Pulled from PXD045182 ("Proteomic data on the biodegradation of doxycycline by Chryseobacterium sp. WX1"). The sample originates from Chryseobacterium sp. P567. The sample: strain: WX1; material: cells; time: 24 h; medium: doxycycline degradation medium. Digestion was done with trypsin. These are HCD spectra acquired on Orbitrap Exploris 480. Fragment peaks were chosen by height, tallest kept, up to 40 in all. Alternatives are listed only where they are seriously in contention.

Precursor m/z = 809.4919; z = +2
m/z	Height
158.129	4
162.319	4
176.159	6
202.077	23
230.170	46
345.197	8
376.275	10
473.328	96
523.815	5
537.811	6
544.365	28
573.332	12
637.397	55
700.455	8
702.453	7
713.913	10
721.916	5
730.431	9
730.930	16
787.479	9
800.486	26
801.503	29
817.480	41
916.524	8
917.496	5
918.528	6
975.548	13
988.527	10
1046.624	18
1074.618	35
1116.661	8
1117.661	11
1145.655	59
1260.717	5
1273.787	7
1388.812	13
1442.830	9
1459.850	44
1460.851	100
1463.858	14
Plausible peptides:
#1 (tmt)-DK(tmt)DTGVAPK(tmt)	almost certain, 99%
Mods: a TMT 6/10/11-plex tag on the N-terminus, a TMT 6/10/11-plex tag on K2 and a TMT 6/10/11-plex tag on K9
Formula: C63[13C]12H127N14[15N]3O21
Theoretical neutral mass: 1616.9706 Da
Matched intensity: 64%
Backbone bonds with an ion: 8 of 8
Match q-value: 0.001
Measured neutral mass: 1616.969 Da
Ion assignments:
tag ion: 230.17
b1: 345.20
y1: 376.28
y2: 473.33
b6^2: 537.81
y3: 544.37
b7^2: 573.33
y8^2: 637.40
y5: 700.46
b2: 702.45
prec-H2O^2: 800.49
y6: 801.50
b3: 817.48
y7: 916.52
b4: 918.53
b5: 975.55
a6: 1046.62
b6: 1074.62
a7: 1117.66
b7: 1145.66
y8: 1273.79